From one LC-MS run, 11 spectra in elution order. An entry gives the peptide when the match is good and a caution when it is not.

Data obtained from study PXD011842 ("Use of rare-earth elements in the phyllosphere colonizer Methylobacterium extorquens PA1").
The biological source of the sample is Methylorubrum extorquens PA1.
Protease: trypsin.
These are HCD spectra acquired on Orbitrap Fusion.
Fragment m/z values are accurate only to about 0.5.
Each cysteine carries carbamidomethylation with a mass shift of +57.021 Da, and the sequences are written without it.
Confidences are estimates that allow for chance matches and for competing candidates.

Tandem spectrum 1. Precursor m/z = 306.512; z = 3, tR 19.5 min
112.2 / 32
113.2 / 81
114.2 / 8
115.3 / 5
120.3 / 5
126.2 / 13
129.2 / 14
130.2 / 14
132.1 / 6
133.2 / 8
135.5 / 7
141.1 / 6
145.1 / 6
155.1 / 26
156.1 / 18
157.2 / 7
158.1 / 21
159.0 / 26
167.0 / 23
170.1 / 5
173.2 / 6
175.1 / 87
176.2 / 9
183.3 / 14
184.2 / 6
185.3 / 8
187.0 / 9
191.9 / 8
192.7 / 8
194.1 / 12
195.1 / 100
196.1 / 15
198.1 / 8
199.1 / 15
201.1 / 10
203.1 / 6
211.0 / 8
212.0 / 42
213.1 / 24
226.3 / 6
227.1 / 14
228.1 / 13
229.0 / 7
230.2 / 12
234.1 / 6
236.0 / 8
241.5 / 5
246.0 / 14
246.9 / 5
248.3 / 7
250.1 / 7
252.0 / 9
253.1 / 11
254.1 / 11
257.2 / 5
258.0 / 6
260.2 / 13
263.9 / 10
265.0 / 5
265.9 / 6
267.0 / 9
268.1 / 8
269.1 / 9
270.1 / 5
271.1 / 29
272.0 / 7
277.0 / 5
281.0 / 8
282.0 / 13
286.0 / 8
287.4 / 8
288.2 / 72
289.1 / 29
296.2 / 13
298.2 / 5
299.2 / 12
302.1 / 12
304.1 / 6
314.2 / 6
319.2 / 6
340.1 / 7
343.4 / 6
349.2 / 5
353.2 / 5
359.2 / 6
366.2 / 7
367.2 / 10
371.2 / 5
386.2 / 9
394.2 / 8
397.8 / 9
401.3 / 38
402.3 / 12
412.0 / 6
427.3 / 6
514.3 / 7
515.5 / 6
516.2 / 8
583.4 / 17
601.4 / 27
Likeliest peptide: none found

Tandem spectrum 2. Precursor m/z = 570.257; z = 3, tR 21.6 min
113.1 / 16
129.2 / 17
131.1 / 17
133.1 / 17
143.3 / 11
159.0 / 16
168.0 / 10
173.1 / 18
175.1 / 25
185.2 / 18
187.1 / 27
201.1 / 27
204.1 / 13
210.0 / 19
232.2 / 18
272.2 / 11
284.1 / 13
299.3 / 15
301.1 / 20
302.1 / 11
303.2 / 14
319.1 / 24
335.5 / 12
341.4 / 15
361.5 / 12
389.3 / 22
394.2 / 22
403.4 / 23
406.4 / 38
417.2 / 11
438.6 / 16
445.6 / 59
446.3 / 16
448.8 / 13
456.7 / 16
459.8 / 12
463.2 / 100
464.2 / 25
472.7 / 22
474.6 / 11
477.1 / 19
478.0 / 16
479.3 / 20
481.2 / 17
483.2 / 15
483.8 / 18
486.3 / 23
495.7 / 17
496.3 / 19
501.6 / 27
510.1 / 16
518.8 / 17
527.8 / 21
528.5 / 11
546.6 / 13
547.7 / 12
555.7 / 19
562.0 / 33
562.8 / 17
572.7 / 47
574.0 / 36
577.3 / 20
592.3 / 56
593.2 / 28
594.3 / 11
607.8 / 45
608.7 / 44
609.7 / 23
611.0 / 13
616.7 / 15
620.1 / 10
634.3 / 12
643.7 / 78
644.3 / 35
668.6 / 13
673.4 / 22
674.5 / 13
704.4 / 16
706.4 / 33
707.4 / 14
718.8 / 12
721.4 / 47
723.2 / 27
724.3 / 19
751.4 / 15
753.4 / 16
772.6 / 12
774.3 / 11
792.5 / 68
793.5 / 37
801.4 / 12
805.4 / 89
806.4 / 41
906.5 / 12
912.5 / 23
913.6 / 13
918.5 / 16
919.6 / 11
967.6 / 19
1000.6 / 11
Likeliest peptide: none found

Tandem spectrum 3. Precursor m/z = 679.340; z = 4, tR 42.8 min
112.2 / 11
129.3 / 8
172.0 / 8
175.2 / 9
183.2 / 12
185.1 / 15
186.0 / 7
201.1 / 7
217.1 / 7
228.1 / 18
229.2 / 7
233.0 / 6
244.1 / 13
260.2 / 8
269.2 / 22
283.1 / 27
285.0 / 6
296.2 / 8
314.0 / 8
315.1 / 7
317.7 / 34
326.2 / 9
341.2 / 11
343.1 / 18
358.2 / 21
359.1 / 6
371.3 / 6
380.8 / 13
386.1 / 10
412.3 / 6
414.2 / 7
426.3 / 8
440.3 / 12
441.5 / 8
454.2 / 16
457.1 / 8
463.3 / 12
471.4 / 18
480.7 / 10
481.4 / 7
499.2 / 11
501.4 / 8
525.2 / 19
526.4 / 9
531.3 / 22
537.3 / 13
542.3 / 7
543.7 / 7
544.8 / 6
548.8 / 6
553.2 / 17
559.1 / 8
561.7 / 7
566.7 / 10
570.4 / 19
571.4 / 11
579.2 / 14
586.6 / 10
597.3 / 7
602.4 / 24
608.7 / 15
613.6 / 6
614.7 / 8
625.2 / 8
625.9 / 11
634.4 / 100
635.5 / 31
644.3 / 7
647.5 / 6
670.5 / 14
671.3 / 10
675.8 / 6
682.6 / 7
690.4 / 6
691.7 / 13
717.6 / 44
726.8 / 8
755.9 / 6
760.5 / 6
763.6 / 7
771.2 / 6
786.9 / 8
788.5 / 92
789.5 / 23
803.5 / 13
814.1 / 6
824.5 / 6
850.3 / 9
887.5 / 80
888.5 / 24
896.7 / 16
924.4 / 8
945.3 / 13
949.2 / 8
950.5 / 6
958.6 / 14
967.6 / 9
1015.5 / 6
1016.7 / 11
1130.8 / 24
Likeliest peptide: no peptide assigned

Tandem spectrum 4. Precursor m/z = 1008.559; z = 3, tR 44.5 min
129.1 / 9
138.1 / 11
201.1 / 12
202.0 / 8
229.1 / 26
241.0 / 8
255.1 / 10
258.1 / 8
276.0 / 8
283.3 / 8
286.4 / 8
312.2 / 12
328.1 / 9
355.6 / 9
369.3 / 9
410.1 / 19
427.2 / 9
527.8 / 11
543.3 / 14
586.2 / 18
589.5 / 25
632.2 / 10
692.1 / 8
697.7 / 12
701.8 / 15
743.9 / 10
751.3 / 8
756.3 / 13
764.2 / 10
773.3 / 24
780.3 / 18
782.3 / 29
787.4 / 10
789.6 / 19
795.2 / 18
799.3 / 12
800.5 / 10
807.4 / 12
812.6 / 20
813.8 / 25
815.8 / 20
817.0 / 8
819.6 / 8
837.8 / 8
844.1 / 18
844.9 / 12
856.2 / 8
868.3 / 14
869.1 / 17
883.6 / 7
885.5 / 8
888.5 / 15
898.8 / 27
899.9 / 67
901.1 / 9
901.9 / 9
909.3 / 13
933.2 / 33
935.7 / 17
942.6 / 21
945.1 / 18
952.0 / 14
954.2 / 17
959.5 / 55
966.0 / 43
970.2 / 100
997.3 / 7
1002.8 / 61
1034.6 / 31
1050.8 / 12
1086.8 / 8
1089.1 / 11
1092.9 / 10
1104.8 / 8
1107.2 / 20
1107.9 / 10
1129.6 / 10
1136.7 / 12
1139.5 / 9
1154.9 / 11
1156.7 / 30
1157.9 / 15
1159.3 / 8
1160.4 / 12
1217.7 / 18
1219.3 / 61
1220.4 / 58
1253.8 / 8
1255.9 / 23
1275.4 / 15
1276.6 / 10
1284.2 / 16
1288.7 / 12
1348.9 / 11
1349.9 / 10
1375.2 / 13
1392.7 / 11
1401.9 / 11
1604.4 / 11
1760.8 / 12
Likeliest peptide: unidentified

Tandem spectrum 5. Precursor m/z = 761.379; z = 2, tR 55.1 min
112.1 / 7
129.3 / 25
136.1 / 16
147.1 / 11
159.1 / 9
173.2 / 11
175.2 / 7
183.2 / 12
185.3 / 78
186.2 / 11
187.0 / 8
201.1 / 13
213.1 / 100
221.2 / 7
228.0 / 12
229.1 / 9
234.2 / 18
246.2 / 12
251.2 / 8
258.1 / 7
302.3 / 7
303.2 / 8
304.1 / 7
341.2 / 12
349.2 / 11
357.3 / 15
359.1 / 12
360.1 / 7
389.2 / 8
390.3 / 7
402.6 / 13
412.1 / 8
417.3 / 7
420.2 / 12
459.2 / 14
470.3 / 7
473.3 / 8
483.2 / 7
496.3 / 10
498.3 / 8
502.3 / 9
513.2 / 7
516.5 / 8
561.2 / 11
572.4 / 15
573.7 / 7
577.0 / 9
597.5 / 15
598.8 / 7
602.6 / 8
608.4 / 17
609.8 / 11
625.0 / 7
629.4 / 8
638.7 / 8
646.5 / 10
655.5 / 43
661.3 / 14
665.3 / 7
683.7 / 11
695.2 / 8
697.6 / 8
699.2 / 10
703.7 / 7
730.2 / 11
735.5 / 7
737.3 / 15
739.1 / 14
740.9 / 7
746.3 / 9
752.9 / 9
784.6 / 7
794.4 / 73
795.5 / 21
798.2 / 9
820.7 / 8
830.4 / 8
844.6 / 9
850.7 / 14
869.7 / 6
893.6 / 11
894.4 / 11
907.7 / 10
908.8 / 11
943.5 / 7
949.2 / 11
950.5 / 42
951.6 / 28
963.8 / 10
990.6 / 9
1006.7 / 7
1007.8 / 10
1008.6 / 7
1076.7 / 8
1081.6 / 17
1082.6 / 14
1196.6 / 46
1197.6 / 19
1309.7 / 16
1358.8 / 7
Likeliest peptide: none found

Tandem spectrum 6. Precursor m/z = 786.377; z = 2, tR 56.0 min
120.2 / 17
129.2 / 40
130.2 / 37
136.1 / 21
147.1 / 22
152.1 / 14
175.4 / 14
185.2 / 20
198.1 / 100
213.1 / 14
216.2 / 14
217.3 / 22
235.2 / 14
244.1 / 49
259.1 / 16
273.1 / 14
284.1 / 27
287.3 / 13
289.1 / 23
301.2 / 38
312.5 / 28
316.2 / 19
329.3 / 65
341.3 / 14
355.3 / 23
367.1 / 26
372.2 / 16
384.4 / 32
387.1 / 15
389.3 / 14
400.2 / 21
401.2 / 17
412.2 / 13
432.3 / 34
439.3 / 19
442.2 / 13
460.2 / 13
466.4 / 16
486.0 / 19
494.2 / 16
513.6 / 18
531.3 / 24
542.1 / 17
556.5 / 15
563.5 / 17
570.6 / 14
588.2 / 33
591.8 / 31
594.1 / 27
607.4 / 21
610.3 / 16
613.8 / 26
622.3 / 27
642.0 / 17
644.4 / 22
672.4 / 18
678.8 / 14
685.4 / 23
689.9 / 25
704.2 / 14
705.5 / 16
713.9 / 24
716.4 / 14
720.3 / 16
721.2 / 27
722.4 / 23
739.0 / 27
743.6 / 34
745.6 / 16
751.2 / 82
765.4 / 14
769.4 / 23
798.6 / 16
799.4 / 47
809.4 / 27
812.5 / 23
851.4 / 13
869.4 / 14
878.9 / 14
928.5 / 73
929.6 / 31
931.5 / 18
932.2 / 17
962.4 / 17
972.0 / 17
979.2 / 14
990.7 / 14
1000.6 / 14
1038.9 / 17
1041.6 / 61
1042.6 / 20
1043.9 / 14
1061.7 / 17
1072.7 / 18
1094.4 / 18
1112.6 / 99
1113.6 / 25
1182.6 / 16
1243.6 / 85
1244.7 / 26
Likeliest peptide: no reliable match

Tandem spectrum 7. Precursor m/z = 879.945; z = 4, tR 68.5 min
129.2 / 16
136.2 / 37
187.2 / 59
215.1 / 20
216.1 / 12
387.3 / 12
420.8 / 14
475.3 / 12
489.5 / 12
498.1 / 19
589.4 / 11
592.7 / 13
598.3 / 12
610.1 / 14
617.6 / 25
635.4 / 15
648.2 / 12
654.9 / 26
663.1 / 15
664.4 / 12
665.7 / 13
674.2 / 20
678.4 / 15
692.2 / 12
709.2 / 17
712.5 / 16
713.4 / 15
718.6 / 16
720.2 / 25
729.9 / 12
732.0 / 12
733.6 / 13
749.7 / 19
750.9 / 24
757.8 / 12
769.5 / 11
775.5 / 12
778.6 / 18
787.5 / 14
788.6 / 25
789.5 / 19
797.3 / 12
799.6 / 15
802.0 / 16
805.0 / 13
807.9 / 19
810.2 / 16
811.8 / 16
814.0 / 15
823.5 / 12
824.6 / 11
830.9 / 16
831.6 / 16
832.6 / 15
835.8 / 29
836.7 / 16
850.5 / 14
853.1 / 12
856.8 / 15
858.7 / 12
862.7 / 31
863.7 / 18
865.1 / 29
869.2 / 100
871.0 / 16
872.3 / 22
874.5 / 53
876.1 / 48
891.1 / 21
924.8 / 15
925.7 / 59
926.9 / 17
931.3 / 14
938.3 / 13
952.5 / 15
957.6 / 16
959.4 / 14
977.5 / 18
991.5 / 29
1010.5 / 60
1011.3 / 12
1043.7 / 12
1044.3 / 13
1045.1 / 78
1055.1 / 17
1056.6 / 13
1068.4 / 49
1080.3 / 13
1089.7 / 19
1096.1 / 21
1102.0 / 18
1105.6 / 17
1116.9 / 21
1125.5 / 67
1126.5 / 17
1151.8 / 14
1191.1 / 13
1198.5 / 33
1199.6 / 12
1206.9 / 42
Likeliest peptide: unassigned

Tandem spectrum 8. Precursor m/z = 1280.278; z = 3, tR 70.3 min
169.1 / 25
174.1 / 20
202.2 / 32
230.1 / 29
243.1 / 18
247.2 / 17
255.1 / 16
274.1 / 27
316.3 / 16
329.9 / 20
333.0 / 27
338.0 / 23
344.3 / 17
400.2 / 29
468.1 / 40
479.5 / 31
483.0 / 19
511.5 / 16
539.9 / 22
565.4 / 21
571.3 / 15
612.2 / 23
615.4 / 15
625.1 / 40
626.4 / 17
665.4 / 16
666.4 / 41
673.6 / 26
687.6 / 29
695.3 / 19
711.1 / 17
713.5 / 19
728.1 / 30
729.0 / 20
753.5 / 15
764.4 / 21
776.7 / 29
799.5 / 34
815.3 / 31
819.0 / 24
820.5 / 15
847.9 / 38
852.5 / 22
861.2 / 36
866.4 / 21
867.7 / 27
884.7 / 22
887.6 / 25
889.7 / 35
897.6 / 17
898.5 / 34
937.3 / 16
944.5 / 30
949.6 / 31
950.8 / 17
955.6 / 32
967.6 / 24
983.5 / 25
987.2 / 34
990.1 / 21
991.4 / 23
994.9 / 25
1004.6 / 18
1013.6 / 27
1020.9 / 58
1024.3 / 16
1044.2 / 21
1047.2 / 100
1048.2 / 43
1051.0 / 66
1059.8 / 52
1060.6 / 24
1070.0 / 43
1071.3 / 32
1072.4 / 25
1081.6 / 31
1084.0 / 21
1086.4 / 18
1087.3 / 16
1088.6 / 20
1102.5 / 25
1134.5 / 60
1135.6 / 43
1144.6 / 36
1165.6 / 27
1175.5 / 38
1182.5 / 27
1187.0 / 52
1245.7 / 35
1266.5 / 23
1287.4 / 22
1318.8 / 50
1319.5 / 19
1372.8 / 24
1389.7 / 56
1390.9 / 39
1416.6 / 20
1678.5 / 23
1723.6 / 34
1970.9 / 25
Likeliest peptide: unknown

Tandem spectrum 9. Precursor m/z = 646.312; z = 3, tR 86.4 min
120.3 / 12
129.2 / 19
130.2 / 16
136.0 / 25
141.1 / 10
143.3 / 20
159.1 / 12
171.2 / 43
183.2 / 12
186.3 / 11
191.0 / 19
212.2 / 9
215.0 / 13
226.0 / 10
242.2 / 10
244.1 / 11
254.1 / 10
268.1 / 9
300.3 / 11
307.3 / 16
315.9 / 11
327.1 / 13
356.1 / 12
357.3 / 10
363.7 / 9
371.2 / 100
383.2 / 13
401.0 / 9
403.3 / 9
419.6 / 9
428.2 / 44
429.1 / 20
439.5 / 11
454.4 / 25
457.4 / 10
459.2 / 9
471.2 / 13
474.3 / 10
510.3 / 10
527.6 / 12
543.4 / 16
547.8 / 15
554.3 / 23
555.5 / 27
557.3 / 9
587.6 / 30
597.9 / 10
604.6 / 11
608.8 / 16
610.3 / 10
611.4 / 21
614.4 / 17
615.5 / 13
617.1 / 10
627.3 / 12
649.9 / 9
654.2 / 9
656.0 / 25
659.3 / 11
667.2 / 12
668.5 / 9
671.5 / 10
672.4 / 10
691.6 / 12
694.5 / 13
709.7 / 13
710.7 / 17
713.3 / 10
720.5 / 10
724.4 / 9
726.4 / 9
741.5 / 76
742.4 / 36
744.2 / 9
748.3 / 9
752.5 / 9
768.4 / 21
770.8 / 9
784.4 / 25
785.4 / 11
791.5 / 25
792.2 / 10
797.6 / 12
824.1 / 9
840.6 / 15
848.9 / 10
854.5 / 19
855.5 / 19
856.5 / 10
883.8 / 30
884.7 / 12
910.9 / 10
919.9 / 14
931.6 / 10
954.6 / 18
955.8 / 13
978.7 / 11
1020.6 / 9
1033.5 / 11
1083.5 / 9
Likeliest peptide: no confident match

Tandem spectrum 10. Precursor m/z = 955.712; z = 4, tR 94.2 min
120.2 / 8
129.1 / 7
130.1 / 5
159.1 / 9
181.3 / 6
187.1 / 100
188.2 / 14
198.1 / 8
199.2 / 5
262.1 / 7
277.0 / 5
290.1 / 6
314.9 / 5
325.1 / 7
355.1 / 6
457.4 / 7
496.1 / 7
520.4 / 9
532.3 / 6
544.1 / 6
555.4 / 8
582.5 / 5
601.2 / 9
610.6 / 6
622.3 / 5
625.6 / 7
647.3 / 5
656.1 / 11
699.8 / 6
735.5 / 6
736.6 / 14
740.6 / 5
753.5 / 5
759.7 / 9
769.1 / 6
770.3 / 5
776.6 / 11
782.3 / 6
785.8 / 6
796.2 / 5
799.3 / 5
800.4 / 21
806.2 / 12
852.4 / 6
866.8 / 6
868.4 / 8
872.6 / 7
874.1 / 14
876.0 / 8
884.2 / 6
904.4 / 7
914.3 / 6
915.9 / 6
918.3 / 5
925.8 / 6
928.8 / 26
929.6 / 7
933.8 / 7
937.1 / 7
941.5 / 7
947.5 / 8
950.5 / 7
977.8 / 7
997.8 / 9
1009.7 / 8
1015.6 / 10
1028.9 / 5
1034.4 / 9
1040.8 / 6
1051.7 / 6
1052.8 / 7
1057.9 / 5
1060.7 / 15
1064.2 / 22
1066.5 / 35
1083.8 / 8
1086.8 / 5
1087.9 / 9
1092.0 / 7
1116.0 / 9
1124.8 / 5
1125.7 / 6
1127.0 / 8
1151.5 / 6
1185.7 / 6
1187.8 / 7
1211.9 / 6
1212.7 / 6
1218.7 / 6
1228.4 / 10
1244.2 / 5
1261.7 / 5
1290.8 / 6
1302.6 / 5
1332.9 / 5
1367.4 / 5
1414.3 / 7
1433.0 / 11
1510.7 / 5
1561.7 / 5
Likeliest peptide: no confident match

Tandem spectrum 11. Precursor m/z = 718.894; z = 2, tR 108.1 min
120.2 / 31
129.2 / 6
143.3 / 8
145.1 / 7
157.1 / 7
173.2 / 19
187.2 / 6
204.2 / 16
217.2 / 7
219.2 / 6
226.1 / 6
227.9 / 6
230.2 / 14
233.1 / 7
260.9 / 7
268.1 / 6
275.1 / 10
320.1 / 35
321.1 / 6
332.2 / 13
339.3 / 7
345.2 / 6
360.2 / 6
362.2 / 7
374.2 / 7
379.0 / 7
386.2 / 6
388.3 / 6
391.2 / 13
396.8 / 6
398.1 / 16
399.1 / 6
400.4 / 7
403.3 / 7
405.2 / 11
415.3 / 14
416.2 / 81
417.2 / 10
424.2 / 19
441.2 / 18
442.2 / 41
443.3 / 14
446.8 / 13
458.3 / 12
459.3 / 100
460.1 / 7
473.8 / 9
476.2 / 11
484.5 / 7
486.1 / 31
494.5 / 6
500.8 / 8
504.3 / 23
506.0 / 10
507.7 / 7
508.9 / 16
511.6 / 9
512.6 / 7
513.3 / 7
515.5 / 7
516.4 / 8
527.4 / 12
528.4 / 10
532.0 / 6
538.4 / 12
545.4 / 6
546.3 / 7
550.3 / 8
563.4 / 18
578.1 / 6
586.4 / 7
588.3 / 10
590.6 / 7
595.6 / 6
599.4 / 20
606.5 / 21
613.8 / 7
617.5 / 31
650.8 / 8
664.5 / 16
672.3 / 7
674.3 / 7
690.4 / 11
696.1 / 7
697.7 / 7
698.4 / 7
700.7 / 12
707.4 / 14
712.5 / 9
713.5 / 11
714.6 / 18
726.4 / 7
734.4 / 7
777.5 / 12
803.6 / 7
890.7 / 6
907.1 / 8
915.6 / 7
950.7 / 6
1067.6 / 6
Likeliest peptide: not identified